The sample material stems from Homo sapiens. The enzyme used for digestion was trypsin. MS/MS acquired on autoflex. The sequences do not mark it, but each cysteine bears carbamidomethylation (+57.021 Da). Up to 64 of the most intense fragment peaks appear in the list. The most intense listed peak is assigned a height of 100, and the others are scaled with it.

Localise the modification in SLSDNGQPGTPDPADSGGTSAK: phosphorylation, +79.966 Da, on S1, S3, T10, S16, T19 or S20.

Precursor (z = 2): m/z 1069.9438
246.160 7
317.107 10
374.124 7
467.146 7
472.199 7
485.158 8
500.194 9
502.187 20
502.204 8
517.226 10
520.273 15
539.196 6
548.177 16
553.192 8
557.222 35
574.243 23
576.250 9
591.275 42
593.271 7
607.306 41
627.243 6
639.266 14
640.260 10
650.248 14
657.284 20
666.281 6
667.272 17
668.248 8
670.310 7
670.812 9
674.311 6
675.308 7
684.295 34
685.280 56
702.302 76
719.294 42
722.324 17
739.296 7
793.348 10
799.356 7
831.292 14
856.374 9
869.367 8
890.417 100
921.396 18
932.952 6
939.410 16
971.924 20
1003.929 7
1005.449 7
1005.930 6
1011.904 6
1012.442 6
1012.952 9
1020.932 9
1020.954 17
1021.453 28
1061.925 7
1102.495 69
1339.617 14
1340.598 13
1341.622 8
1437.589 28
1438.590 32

T10 fits y7 at 607.306, y10 at 890.417 and y12 at 1102.495; the alternative, S16, fails to. Agreement with b7 at 702.302, y15++ at 719.294 and y15 at 1437.589 is found for T10 but not for S3. There is a fit between b7 at 702.302, y15++ at 719.294 and y15 at 1437.589 and T10, and none between b7 at 702.302, y15++ at 719.294 and y15 at 1437.589 and S1. The modification is located at T10, i.e. SLSDNGQPGT[+79.9663]PDPADSGGTSAK.

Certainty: 0.99
Marked peaks:
| m/z | ion |
|---|---|
| 317.107 | internal SDN |
| 500.194 | b5-NH3 |
| 517.226 | b5 |
| 520.273 | y6 |
| 548.177 | internal PGT[+79.9663]PD |
| 557.222 | b6-NH3 |
| 574.243 | b6 |
| 593.271 | y13-H3PO4++ |
| 607.306 | y7 |
| 670.310 | y15-H3PO4++ |
| 670.812 | y15-H3PO4++ isotope |
| 674.311 | a7 |
| 684.295 | b7-H2O |
| 685.280 | b7-NH3 |
| 702.302 | b7 |
| 719.294 | y15++ |
| 722.324 | y8 |
| 799.356 | b8 |
| 856.374 | b9 |
| 890.417 | y10 |
| 939.410 | b10-H3PO4 |
| 1005.449 | y11 |
| 1020.954 | precursor-H3PO4++ |
| 1021.453 | precursor-H3PO4++ isotope |
| 1102.495 | y12 |
| 1339.617 | y15-H3PO4 |
| 1437.589 | y15 |
| 1438.590 | y15 isotope |